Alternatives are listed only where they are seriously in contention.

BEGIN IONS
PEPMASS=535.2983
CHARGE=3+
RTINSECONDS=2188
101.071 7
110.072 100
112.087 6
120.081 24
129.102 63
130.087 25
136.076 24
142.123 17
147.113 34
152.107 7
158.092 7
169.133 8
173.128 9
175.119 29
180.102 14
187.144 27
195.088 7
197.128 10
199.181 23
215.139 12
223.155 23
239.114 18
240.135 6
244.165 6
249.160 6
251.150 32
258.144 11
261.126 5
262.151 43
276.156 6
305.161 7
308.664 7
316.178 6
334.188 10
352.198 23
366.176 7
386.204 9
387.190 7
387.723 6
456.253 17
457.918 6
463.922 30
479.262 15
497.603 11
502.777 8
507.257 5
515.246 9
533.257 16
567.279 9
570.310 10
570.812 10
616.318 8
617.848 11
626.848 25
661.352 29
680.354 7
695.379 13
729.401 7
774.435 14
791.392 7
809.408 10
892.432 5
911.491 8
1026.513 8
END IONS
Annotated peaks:
147.113 y1
276.156 y2
533.257 y4
661.352 y5
774.435 y6
387.723 y6^2+
911.491 y7
456.253 y7^2+
1026.513 y8
570.310 y9^2+
626.848 y10^2+
695.379 y11^2+
463.922 y11^3+
497.603 y12^3+
215.139 b2
352.198 b3
729.401 b12^2+
129.102 y1-18
130.087 y1-17
258.144 y2-18
386.204 y3-18
387.190 y3-17
515.246 y4-18
617.848 y10-18^2+
197.128 b2-18
334.188 b3-18
187.144 a2
223.155 HL-28 internal
239.114 TH internal
251.150 HL internal
366.176 IDH internal
479.262 HLID internal
101.071 imm. Q
110.072 imm. H
570.812 y9^2+ isotope
Best match: LTHLIDHLKEQEK
Match confidence: high
Mods: none
Intensity explained: 67%
Cleavages seen: 11 of 12
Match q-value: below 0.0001
Protein's organism: Homo sapiens
Order not fixed by the main ion series: E10-Q11

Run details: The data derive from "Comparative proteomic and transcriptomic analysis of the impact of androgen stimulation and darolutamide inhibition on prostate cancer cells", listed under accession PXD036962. In terms of species, the sample is from Homo sapiens. Conditions of this sample: strain: VCaP; material: prostate cancer cell line. Proteins were digested with trypsin. The measurements used Q Exactive Plus as the mass spectrometer and HCD for fragmentation.